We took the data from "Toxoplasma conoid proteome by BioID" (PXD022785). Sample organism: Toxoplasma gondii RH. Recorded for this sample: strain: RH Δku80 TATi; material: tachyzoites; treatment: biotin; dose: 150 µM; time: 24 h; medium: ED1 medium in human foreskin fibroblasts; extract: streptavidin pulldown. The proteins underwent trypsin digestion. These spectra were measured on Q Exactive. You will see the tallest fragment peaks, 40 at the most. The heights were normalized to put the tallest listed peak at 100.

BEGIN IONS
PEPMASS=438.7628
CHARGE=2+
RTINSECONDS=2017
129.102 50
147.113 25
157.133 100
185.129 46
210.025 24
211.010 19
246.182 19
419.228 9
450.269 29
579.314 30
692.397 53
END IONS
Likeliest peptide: ALLEGFVK
Chance of being right: 99%
Mods: none | Calculated mass: 875.5117 Da | Precursor error: -0.7 ppm | Matched intensity: 87% | Cleavages seen: 5 of 7 | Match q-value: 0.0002 | Protein: Cof family hydrolase subfamily protein (BN1205_103640, A0A125YMN2) | Location: 258-265 | Measured neutral mass: 875.511 Da
Peak annotations: 147.113: y(1), 246.182: y(2), 450.269: y(4), 579.314: y(5), 692.397: y(6), 185.129: b(2), 129.102: y(1)-H2O, 157.133: a(2)